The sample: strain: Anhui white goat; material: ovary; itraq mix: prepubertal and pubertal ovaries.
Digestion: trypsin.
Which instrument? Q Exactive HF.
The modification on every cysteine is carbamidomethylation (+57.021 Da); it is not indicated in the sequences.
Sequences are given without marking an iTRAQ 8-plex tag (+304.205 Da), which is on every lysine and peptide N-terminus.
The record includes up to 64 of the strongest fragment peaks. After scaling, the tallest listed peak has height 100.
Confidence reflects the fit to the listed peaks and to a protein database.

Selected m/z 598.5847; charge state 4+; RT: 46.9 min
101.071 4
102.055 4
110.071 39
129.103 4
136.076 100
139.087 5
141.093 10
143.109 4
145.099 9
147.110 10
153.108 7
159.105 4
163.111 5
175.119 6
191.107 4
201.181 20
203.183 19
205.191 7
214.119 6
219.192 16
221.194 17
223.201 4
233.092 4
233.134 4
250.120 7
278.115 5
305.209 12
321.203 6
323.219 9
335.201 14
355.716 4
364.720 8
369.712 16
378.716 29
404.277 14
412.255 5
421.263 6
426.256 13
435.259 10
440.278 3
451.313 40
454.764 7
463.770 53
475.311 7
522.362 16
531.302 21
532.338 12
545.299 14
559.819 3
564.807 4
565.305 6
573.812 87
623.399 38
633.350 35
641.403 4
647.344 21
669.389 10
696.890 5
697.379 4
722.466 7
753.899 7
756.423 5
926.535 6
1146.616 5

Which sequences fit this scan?
VAGHSLGYGFVNYVTAK
How sure: 99%
Alternative assignments: none in contention

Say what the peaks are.
451.313 (y1 +K), 623.399 (y3 +TA), 722.466 (y4 +V), 404.277 (b1 +V), 475.311 (b2 +A), 532.338 (b3 +G), 669.389 (b4 +H), 335.201 (b4++), 756.423 (b5 +S), 378.716 (b5++), 435.259 (b6++ +L), 926.535 (b7 +G), 463.770 (b7++), 545.299 (b8++ +Y), 1146.616 (b9 +G), 573.812 (b9++), 647.344 (b10++ +F), 696.890 (b11++ +V), 753.899 (b12++ +N), 369.712 (b5-H2O++), 426.256 (b6-H2O++), 454.764 (b7-H2O++), 564.807 (b9-H2O++), 641.403 (a4), 214.119 (VN internal), 110.071 (imm. H), 136.076 (imm. Y), 305.209 (intact tag), 565.305 (b9-H2O++ isotope)

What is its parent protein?
ELAV-like protein (A0A8C2R3E6), residues 130 to 146; the same sequence is also encoded elsewhere (other genes: 2).

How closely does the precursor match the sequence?
The computed m/z is 598.5875; the error is therefore -4.6 ppm.